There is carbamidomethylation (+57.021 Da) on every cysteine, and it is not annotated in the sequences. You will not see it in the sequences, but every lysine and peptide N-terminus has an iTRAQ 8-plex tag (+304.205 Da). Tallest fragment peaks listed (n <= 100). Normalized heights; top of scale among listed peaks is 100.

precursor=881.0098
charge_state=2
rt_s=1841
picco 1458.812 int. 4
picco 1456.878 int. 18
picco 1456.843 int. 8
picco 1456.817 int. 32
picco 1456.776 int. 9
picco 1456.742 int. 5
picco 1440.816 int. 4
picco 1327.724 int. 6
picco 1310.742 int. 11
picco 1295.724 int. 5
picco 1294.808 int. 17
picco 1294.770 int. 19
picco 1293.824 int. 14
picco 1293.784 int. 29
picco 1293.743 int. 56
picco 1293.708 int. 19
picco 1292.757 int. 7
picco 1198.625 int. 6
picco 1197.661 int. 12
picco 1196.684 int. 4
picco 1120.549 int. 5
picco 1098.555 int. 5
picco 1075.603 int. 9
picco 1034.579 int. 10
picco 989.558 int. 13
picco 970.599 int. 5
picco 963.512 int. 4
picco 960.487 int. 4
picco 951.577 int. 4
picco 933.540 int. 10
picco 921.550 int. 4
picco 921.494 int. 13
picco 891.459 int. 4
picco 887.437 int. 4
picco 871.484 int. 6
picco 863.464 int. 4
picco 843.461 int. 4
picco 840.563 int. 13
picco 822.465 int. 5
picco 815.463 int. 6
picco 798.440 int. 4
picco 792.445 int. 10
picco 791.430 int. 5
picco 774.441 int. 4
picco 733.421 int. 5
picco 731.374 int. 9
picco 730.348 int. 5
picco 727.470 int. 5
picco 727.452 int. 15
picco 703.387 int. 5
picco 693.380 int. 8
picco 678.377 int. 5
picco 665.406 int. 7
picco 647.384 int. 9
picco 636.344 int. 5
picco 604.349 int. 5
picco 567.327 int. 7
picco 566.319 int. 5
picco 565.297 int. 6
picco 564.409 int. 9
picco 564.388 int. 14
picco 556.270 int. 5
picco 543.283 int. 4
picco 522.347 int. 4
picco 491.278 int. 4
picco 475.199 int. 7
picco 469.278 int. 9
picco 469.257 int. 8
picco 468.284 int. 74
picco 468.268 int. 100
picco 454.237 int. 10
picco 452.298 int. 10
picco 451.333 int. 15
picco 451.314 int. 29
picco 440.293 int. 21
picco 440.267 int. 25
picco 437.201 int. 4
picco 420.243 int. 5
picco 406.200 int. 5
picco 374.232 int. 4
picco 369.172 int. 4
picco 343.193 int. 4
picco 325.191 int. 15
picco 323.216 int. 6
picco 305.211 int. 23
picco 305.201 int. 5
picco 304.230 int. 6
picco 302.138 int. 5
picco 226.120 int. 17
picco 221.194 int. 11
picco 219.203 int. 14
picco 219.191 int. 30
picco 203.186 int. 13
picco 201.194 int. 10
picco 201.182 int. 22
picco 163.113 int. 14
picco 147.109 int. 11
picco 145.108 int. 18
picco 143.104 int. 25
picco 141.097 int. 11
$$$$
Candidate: YPQVEIYLK, 0.50; alternatively YPQVELYLK, 0.50
Measured neutral mass: 1760.005 Da
Peaks accounted for for the leading candidate:
m/z 451.314: y1 +K
m/z 564.409: y2 +L
m/z 727.470: y3 +Y
m/z 840.563: y4 +I
m/z 1293.784: y8
m/z 647.384: y8++
m/z 468.284: b1 +Y
m/z 693.380: b3 +PQ
m/z 792.445: b4 +V
m/z 921.494: b5 +E
m/z 1034.579: b6 +I
m/z 1197.661: b7 +Y
m/z 1310.742: b8 +L
m/z 951.577: y5-H2O
m/z 774.441: b4-H2O
m/z 1293.708: b8-NH3
m/z 440.293: a1
m/z 665.406: a3
m/z 325.191: internal-PQV
m/z 406.200: internal-EIY

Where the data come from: Species sampled: Arachis hypogaea. Conditions of this sample: run type: fraction series; material: shell; extract: high-pH reversed-phase peptide fraction; itraq channels: mixed treatment conditions. Proteolysis was carried out with trypsin. Instrument for these spectra: TripleTOF 5600.